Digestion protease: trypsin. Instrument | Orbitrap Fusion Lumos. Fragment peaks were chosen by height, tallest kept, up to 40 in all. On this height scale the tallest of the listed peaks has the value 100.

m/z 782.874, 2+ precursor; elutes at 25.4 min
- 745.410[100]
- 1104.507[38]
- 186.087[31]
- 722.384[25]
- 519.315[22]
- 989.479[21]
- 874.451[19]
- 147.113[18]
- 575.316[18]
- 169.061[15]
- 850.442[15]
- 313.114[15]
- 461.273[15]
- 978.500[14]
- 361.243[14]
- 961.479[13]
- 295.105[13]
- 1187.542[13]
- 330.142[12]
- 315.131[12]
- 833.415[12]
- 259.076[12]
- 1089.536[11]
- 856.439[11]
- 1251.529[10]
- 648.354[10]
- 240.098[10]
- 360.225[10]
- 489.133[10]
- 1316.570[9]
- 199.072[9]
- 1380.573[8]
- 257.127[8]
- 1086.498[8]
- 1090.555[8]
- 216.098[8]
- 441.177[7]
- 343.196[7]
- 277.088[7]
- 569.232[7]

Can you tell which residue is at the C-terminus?
Lysine (K).

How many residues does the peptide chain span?
13 amino acid residues.

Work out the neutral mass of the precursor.
Computed: 1563.733 Da. Method: (m/z − 1.00728) × 2.

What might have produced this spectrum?
ESNQQQQFNTNVK (confidence 0.99)

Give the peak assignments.
147.113 → y1
199.072 → b2-H2O
313.114 → b3-H2O
330.142 → int. SNQ
343.196 → y3-NH3
360.225 → y3
441.177 → b4-H2O
461.273 → y4
569.232 → b5-H2O
575.316 → y5
722.384 → y6
833.415 → y7-NH3
850.442 → y7
961.479 → y8-NH3
978.500 → y8
1089.536 → y9-NH3

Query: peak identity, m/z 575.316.
m/z 575.316 is assigned as y5, that is, the last 5 residues (NTNVK), charge 1+.

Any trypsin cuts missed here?
None were missed.